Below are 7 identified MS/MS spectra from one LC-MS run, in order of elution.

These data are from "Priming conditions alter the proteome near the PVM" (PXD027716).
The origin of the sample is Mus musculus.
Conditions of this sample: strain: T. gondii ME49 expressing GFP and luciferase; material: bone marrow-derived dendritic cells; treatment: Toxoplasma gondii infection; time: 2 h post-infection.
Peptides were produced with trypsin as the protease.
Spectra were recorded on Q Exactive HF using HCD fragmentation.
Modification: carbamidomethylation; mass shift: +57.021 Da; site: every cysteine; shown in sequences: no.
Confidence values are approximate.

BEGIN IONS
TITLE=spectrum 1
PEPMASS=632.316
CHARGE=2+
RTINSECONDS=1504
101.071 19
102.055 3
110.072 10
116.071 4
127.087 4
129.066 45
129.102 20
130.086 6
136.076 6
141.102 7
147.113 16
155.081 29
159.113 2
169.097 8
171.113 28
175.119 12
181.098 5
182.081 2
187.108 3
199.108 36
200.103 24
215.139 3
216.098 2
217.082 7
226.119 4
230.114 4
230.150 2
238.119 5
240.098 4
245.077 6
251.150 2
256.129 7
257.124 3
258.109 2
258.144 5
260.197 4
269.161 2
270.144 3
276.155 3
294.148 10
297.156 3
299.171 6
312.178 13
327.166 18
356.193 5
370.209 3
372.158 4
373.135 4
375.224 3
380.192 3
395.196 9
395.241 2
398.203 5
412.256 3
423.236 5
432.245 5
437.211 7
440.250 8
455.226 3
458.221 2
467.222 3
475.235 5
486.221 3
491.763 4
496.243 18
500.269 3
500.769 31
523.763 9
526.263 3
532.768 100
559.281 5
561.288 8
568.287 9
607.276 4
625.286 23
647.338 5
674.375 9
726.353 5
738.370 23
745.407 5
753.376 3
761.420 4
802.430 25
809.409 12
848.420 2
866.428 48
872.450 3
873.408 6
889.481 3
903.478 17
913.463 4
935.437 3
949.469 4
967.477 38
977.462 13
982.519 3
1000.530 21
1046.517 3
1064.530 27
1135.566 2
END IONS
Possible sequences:
* GAAPTGAIETTM(+15.99)K: almost certain
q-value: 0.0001; Source protein: T-cell-specific guanine nucleotide triphosphate-binding protein 1 (Tgtp1, Q62293); Taxon: Mus musculus; Stretches of unproven order: G1-A2
Annotation:
y1 147.113
y2 294.148
y3 395.196
y4 496.243
y5 625.286
y6 738.370
y7 809.409
y8 866.428
y9 967.477
y10 1064.530
y10^2+ 532.768
y11 1135.566
y11^2+ 568.287
b2 129.066
b3 200.103
b4 297.156
b5 398.203
b6 455.226
b7 526.263
y1-H2O 129.102
y1-NH3 130.086
y2-CH4SO 230.150
y4-CH4SO 432.245
y5-CH4SO 561.288
y5-H2O 607.276
y6-CH4SO 674.375
y7-CH4SO 745.407
y8-CH4SO 802.430
y8-H2O 848.420
y9-CH4SO 903.478
y9-H2O 949.469
y9-H2O^2+ 475.235
y10-CH4SO 1000.530
y10-H2O 1046.517
y10-CH4SO^2+ 500.769
y10-H2O^2+ 523.763
y11-H2O^2+ 559.281
b5-H2O 380.192
b6-H2O 437.211
a2 101.071
a4 269.161
a5 370.209
internal AP-CO 141.102
internal AP 169.097
internal PT-CO 171.113
internal PT-H2O 181.098
internal PT 199.108
internal TGA 230.114
internal PTG-H2O 238.119
internal PTG 256.129
internal APT 270.144
internal APTG 327.166
internal PTGAI 440.250
immonium E 102.055

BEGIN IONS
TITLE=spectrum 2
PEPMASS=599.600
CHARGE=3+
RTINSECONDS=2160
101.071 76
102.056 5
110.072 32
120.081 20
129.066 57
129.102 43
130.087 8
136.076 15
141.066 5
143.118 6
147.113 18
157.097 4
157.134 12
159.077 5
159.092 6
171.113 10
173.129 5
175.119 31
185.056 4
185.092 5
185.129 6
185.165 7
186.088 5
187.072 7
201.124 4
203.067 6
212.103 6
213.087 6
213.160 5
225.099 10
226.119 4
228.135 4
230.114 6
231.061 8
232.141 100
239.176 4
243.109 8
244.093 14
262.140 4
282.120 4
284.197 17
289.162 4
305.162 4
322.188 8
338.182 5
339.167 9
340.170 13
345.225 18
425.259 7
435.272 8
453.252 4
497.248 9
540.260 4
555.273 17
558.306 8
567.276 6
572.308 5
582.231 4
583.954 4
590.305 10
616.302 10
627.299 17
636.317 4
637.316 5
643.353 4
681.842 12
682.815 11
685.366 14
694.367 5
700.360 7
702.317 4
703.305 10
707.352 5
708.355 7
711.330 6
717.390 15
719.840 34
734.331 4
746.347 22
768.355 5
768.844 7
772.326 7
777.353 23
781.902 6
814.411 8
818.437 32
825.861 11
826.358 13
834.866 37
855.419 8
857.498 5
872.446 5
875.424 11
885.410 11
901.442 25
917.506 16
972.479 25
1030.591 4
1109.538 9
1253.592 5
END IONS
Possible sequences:
* GADDGQGSHASESYLFR: almost certain
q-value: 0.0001; Source protein: NPC intracellular cholesterol transporter 1 (Npc1, O35604); Taxon: Mus musculus; Stretches of unproven order: G1-A2, G5-Q6, G7-S8, S13-Y14
Annotation:
y1 175.119
y2 322.188
y3 435.272
y5 685.366
y6 814.411
y7 901.442
y8 972.479
y9 1109.538
y9^2+ 555.273
y11 1253.592
y11^2+ 627.299
y13^2+ 719.840
y14^2+ 777.353
y15^2+ 834.866
b2 129.066
b3 244.093
y2-NH3 305.162
y12-NH3^2+ 682.815
y13-NH3^2+ 711.330
y14-H2O^2+ 768.355
y14-NH3^2+ 768.844
y15-H2O^2+ 825.861
y15-NH3^2+ 826.358
a2 101.071
internal AS-H2O 141.066
internal AS 159.077
internal GQ 186.088
internal AD 187.072
internal DD-CO 203.067
internal SH 225.099
internal DD 231.061
internal GQG 243.109
internal GSH 282.120
immonium E 102.056
immonium H 110.072
immonium F 120.081
immonium Y 136.076

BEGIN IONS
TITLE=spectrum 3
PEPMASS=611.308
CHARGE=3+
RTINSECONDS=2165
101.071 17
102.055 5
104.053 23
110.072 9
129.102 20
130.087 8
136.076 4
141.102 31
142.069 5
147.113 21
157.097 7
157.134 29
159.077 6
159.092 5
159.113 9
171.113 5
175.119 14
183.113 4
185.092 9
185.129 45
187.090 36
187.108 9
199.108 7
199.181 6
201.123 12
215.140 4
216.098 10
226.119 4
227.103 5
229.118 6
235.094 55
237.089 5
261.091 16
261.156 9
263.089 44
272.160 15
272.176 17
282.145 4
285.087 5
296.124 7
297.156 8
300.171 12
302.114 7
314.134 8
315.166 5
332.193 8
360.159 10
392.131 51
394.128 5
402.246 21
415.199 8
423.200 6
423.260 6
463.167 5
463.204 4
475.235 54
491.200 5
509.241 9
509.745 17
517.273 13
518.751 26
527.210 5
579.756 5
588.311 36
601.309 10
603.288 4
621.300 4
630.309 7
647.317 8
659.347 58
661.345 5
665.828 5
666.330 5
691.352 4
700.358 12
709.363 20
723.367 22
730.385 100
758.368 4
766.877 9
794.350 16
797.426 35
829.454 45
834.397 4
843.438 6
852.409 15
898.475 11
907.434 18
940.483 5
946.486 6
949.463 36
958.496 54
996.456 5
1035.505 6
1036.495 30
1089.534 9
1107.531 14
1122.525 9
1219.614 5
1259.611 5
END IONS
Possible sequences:
* IWDPTPSHTPAGAATPGR: highly likely
* GEIRRMMEVAAADVQR: less likely
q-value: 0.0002; Source protein: Splicing factor 3B subunit 1 (Sf3b1, Q99NB9); Taxon: Mus musculus; Stretches of unproven order: I1-W2, P4-T5, P6-H8, P10-A13, A14-G17
Annotation (top candidate):
y1 175.119
y9 797.426
y10 898.475
y13 1219.614
y15^2+ 709.363
y16^2+ 766.877
b2 300.171
b3 415.199
b13^2+ 666.330
y13-H2O^2+ 601.309
y15-H2O^2+ 700.358
y16-NH3^2+ 758.368
b9-H2O^2+ 509.241
a2 272.176
immonium H 110.072
immonium W 159.092
Probable second peptide in the scan: MMEVAAADVQR (2+, m/z 610.79): b2 263.089, b3 392.131, y3 402.246, b4 491.200, y4 517.273, y5 588.311, y6 659.347, y7 730.385, y8 829.454, y9 958.496, y10 1089.534

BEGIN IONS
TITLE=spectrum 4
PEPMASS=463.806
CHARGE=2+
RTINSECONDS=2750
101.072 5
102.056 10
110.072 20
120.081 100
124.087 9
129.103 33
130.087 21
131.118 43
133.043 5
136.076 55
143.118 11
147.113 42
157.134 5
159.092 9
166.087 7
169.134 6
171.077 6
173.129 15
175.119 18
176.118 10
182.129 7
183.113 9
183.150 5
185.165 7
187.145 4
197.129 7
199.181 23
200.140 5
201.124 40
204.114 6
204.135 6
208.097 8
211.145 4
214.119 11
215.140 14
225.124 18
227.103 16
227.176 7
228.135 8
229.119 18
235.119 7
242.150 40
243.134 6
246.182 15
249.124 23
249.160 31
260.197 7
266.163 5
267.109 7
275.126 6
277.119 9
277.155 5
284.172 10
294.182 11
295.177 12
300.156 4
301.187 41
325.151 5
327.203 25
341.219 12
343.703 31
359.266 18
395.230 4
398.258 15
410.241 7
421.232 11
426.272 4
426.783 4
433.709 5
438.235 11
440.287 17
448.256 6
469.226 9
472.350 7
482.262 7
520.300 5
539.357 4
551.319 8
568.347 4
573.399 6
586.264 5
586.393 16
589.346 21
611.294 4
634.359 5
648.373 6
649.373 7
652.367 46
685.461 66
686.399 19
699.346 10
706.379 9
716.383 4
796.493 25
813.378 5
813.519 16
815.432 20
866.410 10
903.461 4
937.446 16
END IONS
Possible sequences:
* LQVNILVK: highly likely
Stretches of unproven order: none
Annotation:
y1 147.113
y2 246.182
y3 359.266
y4 472.350
y5 586.393
y6 685.461
y7 813.519
b2 242.150
b3 341.219
b5 568.347
y1-H2O 129.103
y1-NH3 130.087
y7-NH3 796.493
b2-NH3 225.124
b4-NH3 438.235
b5-NH3 551.319
internal VNI 327.203
internal VNIL 440.287
immonium Q 101.072
Probable second peptide in the scan: ILDIACWVHHK (3+, m/z 464.58): b2 227.176, y2 284.172, y3 421.232, y4 520.300, y5 706.379, y6 866.410, y7 937.446

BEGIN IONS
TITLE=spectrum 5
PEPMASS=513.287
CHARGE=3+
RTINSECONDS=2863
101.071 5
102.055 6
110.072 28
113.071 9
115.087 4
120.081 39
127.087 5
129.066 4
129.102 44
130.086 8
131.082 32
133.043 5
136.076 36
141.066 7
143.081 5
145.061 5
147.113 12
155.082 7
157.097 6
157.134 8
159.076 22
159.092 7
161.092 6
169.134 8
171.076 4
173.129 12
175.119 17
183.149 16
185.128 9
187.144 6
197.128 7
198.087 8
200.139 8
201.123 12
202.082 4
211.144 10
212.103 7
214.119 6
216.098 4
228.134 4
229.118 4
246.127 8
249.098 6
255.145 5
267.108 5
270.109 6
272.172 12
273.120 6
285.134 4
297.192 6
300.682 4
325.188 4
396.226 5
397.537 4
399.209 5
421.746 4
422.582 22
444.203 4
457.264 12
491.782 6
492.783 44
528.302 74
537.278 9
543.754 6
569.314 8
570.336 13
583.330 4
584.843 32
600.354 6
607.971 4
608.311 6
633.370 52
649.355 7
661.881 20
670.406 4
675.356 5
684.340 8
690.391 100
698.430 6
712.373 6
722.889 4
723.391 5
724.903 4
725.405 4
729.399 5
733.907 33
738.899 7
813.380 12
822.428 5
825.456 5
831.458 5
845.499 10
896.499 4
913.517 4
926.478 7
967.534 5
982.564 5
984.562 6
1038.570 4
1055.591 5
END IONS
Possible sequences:
* ASGGPLAAALEATRPR: almost certain
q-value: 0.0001; Source protein: Tumor necrosis factor alpha-induced protein 2 (Tnfaip2, Q61333); Taxon: Mus musculus; Stretches of unproven order: A12-R14
Annotation:
y1 175.119
y2 272.172
y5 600.354
y5^2+ 300.682
y6 729.399
y7^2+ 421.746
y8 913.517
y8^2+ 457.264
y9 984.562
y9^2+ 492.783
y10 1055.591
y10^2+ 528.302
y11^2+ 584.843
y12^2+ 633.370
y13^2+ 661.881
y14^2+ 690.391
y15^2+ 733.907
b2 159.076
b3 216.098
b4 273.120
y2-NH3 255.145
y5-NH3 583.330
y6-NH3 712.373
y7-NH3 825.456
y8-NH3 896.499
y9-NH3 967.534
y10-NH3 1038.570
y15-H2O^2+ 724.903
b2-H2O 141.066
b3-H2O 198.087
a2 131.082
internal AA-CO 115.087
internal GP-CO 127.087
internal AA 143.081
internal SG 145.061
internal GP 155.082
internal LA-CO 157.134
internal PL-CO 183.149
internal LA 185.128
internal SGG 202.082
internal PL 211.144
internal GGP 212.103
internal GGPL 325.188
immonium E 102.055
y15-H2O^2+ isotope 725.405
Probable second peptide in the scan: VNESSHYDLAFTDVHFKPGQIR (5+, m/z 512.86): b2 214.119, y5 570.336, y6 698.430, y7 845.499, y8 982.564

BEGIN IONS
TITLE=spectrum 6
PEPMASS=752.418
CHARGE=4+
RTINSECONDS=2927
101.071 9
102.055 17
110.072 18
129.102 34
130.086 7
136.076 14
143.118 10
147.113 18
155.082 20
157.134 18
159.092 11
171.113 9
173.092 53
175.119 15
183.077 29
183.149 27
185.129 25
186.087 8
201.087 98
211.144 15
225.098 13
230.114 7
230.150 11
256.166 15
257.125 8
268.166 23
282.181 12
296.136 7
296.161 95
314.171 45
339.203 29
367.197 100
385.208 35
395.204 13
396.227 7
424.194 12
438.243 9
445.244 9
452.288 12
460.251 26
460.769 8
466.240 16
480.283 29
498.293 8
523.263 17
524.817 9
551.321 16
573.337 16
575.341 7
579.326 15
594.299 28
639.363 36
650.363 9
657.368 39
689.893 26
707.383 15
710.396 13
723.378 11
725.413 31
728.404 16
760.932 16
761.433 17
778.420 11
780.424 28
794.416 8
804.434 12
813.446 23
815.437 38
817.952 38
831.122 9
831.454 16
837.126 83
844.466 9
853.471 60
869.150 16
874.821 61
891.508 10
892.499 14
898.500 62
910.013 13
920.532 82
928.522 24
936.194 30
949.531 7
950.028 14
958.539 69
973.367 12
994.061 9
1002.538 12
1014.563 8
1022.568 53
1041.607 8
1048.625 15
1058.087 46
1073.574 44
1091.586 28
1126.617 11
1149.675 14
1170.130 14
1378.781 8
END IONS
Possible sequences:
* EALAIAVSHAGAPIANAATQTKPLHIGNAAK: almost certain
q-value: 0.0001; Source protein: Cis-aconitate decarboxylase (Acod1, P54987); Taxon: Mus musculus; Stretches of unproven order: E1-A2, T19-Q20, P23-L24, G27-A30
Annotation:
y1 147.113
y5 460.251
y6 573.337
y7 710.396
y9 920.532
y9^2+ 460.769
y10 1048.625
y10^2+ 524.817
y11 1149.675
y11^2+ 575.341
y13 1378.781
y13^2+ 689.893
y14^2+ 725.413
y15^2+ 760.932
y16^2+ 817.952
y17^2+ 853.471
y18^2+ 910.013
y19^2+ 958.539
y20^2+ 994.061
y21^2+ 1022.568
y22^2+ 1058.087
y23^2+ 1126.617
y24^2+ 1170.130
y24^3+ 780.424
y25^3+ 813.446
y26^3+ 837.126
y27^3+ 874.821
y28^3+ 898.500
y29^3+ 936.194
b2 201.087
b3 314.171
b4 385.208
b5 498.293
b12 1091.586
y1-H2O 129.102
y1-NH3 130.086
y17-H2O^2+ 844.466
y19-H2O^2+ 949.531
y19-NH3^2+ 950.028
b2-H2O 183.077
b3-H2O 296.161
b4-H2O 367.197
b5-H2O 480.283
b6-H2O 551.321
b11-H2O 1002.538
b12-H2O 1073.574
a1 102.055
a2 173.092
internal AV-CO 143.118
internal AL-CO 157.134
internal AV 171.113
internal PI-CO 183.149
internal AL 185.129
internal AN 186.087
internal PI 211.144
internal SH 225.098
internal TQ 230.114
internal TK 230.150
internal ALA 256.166
internal ANA 257.125
internal API 282.181
internal SHA 296.136
internal GAPI 339.203
internal AVSH 395.204
internal PIAN 396.227
immonium Q 101.071
immonium H 110.072
y15^2+ isotope 761.433

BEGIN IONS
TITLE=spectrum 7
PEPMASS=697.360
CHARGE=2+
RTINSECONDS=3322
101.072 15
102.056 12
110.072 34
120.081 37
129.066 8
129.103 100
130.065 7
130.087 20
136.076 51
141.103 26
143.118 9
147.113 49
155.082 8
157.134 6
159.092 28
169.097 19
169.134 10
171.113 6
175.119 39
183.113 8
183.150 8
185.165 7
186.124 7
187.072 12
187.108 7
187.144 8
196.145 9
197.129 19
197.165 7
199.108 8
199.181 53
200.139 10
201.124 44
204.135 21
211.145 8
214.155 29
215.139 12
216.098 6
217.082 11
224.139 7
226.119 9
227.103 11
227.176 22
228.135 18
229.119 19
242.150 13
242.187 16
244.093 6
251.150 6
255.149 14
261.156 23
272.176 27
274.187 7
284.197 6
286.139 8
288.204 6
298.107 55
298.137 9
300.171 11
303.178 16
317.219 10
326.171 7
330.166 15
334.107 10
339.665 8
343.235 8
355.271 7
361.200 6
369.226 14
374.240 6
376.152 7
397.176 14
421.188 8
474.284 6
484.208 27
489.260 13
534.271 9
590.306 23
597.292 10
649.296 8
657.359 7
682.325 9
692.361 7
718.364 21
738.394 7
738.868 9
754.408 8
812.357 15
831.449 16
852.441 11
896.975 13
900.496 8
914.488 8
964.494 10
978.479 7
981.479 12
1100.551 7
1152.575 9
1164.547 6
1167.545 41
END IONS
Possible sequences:
* QILNIYDLCNK: almost certain
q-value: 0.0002; Source protein: Vacuolar protein sorting-associated protein 11 homolog (Vps11, Q91W86); Taxon: Mus musculus; Stretches of unproven order: Q1-I2, L3-I5
Annotation:
y1 147.113
y2 261.156
y3 421.188
y4 534.271
y5 649.296
y6 812.357
y9 1152.575
b2 242.150
y1-H2O 129.103
y1-NH3 130.087
b2-H2O 224.139
a1 101.072
a2 214.155
immonium Y 136.076